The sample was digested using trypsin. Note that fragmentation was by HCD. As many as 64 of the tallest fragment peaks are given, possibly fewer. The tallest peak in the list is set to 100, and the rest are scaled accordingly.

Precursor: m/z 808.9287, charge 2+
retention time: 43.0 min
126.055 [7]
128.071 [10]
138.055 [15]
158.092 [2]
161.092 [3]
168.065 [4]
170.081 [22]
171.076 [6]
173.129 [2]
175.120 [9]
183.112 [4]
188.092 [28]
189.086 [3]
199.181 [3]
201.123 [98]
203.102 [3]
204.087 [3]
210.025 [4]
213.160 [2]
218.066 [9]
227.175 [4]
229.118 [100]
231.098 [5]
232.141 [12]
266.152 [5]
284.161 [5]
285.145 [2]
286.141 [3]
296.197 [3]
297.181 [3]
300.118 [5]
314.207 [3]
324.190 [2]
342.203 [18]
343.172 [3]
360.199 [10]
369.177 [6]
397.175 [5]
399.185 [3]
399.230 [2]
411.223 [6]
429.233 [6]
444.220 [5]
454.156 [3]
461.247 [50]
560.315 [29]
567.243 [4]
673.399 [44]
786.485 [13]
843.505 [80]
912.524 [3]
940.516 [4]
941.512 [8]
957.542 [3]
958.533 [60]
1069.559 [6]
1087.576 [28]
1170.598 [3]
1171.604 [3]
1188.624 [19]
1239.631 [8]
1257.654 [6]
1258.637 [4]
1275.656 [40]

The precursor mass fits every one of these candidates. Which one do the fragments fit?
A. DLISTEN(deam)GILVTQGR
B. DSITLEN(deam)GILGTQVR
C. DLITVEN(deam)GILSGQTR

A, sequence DLISTEN(deam)GILVTQGR. Matched b and y fragment ions: 16 for A, 7 for B and 6 for C.

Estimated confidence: confident, 99%
Interpreted peaks: 158.092 -> y1-NH3 | 161.092 -> internal-ST-CO | 171.076 -> internal-ST-H2O | 175.120 -> y1 | 189.086 -> internal-ST | 199.181 -> internal-LI-CO | 201.123 -> a2 | 203.102 -> internal-TE-CO | 213.160 -> internal-LV | 227.175 -> internal-LI | 229.118 -> b2 | 231.098 -> internal-TE | 232.141 -> y2 | 286.141 -> internal-N(deam)GI | 314.207 -> a3 | 324.190 -> b3-H2O | 342.203 -> b3 | 343.172 -> y3-NH3 | 360.199 -> y3 | 411.223 -> b4-H2O | 429.233 -> b4 | 444.220 -> y4-NH3 | 461.247 -> y4 | 560.315 -> y5 | 673.399 -> y6 | 786.485 -> y7 | 843.505 -> y8 | 940.516 -> y9-H2O | 941.512 -> y9-NH3 | 958.533 -> y9 | 1069.559 -> y10-H2O | 1087.576 -> y10 | 1171.604 -> y11-NH3 | 1188.624 -> y11 | 1257.654 -> b12 | 1258.637 -> y12-NH3 | 1275.656 -> y12